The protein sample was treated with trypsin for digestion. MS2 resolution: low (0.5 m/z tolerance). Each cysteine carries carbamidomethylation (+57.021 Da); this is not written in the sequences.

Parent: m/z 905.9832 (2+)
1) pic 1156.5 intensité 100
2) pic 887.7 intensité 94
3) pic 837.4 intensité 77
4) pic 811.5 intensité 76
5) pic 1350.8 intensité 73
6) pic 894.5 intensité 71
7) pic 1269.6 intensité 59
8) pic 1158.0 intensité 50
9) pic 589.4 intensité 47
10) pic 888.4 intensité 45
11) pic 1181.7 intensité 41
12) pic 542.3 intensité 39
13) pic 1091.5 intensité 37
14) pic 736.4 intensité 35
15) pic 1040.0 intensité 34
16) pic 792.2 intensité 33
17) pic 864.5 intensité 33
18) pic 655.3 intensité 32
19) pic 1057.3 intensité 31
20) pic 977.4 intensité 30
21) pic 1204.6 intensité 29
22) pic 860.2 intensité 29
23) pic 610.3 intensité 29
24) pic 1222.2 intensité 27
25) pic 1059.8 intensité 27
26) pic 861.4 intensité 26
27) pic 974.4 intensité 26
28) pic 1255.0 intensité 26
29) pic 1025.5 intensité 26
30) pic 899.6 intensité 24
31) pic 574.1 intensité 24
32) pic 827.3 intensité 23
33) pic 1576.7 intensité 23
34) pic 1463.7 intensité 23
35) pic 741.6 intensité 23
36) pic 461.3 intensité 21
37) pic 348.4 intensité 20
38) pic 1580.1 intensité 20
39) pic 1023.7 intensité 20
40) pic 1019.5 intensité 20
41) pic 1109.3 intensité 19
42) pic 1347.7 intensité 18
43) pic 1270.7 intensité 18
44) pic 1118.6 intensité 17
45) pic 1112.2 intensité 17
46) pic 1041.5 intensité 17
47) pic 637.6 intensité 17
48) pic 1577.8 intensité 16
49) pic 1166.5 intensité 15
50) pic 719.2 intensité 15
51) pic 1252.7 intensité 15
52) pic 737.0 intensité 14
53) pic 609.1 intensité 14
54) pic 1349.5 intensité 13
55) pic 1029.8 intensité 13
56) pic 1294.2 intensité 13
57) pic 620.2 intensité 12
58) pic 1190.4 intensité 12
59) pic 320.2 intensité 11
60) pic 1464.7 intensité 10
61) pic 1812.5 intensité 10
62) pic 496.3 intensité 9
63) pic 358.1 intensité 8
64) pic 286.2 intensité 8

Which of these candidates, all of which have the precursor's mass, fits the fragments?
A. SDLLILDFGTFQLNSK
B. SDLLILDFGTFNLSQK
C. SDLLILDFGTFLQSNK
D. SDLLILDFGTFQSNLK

A fits best. Looking at matched b and y ions, we get 16 for A, 11 for B, 13 for C and 13 for D.

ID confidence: 99%
Marked peaks:
mz,ion
1156.5,y10+
837.4,y7+
1350.8,b12+
894.5,y8+
1269.6,y11+
589.4,y5+
542.3,b5+
736.4,y6+
655.3,b6+
1204.6,b11-H2O+
974.4,b9+
899.6,b8-H2O+
1463.7,b13+
461.3,y4+
1270.7,y11+ 13C
1041.5,y9+
1252.7,y11-NH3+
1464.7,b13+ 13C